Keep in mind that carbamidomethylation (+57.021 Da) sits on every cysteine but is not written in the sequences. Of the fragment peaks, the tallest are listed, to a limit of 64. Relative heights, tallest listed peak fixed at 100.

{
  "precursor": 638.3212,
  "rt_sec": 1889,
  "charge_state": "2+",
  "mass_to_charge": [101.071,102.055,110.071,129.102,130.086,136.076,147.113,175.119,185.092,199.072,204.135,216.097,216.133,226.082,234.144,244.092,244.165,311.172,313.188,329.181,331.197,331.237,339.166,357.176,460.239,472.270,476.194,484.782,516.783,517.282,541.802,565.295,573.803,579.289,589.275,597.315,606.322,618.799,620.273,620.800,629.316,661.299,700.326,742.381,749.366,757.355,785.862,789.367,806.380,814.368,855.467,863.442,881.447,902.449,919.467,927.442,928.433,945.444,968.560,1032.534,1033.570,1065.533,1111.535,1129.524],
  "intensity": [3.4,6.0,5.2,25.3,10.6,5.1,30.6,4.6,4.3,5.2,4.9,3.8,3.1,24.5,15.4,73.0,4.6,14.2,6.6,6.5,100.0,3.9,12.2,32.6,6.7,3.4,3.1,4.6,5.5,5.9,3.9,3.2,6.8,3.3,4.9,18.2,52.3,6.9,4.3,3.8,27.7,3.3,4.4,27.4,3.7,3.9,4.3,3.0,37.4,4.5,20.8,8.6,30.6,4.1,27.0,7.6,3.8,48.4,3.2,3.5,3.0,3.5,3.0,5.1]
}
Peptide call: ENILGM(+15.99)RDPSK (confidence 0.99)
Cleavages seen: 8 of 10; Precursor neutral mass: 1274.628 Da
Labelled peaks:
y1 147.113
y2 234.144
y3 331.197
y6 749.366
y7 806.380
y8 919.467
y8^2+ 460.239
y9^2+ 516.783
y10^2+ 573.803
b2 244.092
b3 357.176
b8 945.444
b10 1129.524
y1-H2O 129.102
y1-NH3 130.086
y2-H2O 216.133
y3-H2O 313.188
y7-CH4SO 742.381
y8-CH4SO 855.467
y8-NH3 902.449
y9-CH4SO^2+ 484.782
y10-CH4SO^2+ 541.802
b2-H2O 226.082
b3-H2O 339.166
b8-CH4SO 881.447
b8-H2O 927.442
b10-CH4SO 1065.533
a1 102.055
a2 216.097
a3 329.181
p-CH4SO^2+ 606.322
p-H2O^2+ 629.316
internal PS 185.092
internal GM(+15.99)RD 476.194
y9^2+ 13C 517.282

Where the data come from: The biological material was derived from Marchantia polymorpha. Proteins were subjected to digestion with trypsin. The instrument was Q Exactive Plus, and the fragmentation method was HCD.